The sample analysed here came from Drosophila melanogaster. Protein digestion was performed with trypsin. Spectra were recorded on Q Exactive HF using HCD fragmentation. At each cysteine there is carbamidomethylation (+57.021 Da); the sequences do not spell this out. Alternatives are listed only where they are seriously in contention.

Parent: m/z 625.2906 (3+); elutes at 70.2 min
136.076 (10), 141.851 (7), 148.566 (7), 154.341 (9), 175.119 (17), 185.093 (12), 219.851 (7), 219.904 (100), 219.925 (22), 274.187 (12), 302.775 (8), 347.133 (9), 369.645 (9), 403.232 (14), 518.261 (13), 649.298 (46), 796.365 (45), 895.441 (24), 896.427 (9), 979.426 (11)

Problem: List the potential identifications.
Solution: DPMEHQLQVFMDEVR
Conf.: 0.99
Competing matches: -

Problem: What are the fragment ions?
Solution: y5 at 649.298 | y6 at 796.365 | y7 at 895.441 | y1 at 175.119 | y3 at 403.232 | y4 at 518.261 | y2 at 274.187 | a2 at 185.093 | b8 at 979.426 | b6²⁺ at 369.645

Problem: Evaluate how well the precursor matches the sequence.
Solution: Computed m/z 625.2906, giving +0.1 ppm error.

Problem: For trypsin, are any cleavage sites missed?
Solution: There are none.

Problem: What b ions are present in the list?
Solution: b6 and b8.

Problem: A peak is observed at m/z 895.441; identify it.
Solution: The peak at m/z 895.441 is y7: the last 7 residues (VFMDEVR), charge 1+.